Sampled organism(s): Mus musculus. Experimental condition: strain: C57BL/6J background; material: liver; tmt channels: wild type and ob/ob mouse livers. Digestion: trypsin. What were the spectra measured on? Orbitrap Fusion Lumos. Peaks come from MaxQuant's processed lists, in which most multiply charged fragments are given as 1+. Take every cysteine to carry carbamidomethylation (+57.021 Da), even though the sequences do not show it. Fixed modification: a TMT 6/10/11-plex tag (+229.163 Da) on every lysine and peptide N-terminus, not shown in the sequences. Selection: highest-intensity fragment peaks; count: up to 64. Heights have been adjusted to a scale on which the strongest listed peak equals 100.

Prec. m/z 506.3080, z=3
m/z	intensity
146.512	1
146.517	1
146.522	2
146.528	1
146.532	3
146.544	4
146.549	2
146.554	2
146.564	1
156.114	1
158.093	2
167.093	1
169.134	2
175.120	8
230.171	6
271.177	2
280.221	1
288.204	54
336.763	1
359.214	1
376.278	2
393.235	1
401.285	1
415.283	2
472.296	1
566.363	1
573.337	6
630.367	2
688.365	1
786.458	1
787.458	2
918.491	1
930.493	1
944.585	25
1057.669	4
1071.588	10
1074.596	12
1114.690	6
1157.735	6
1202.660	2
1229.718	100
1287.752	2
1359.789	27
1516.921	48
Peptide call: KLEDLGDLR
Match probability: 0.99
Modifications: only the fixed ones; Precursor error: -0.3 ppm; Explained intensity: 73%; Bond coverage: 7 of 8; From protein: Protein Hook homolog 3 (Hook3, Q8BUK6); Protein positions: 326-334; Protein's organism: Mus musculus; Observed mass: 1515.902 Da; Stretches of unproven order: L2-E3
Peak labels:
175.12 y1
288.20 y2
573.34 y5
688.37 y6
930.49 y8
415.28 b3^2
944.59 b4
1057.67 b5
1114.69 b6
1229.72 b7
158.09 y1-NH3
271.18 y2-NH3
1516.92 p
230.17 cleaved tag